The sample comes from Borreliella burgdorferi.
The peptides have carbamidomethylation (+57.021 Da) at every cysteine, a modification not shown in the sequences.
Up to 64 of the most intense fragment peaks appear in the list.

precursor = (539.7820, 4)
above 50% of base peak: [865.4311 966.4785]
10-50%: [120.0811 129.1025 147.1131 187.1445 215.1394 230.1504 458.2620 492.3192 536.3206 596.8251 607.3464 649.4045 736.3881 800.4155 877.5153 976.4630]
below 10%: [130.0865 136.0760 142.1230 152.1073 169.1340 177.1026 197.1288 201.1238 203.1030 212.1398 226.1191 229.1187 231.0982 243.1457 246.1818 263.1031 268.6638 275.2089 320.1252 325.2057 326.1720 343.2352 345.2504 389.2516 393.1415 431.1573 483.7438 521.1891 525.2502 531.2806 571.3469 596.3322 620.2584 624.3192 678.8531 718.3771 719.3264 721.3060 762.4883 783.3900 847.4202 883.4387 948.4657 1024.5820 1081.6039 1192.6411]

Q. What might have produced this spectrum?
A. TKIDLNDM(ox)QGFDILFNKK (confident, 99%)

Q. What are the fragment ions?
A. 120.0811 F immonium; 129.1025 y1-H2O; 130.0865 y1-NH3; 147.1131 y1; 212.1398 b2-H2O; 230.1504 b2; 268.6638 y4++; 275.2089 y2; 320.1252 internal GFD; 325.2057 y5++; 343.2352 b3; 389.2516 y3; 458.2620 b4; 536.3206 y4; 571.3469 b5; 596.3322 y10-H2O++; 596.8251 y10-NH3++; 649.4045 y5; 678.8531 y11++; 762.4883 y6; 783.3900 b7-NH3; 800.4155 b7; 877.5153 y7; 1024.5820 y8; 1081.6039 y9; 1192.6411 y10-NH3

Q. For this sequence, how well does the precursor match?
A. The theoretical m/z is 539.7819, which gives an error of +0.3 ppm.

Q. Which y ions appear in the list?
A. y1, y2, y3, y4, y5, y6, y7, y8, y9 and y11.

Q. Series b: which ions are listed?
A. b2, b3, b4, b5 and b7.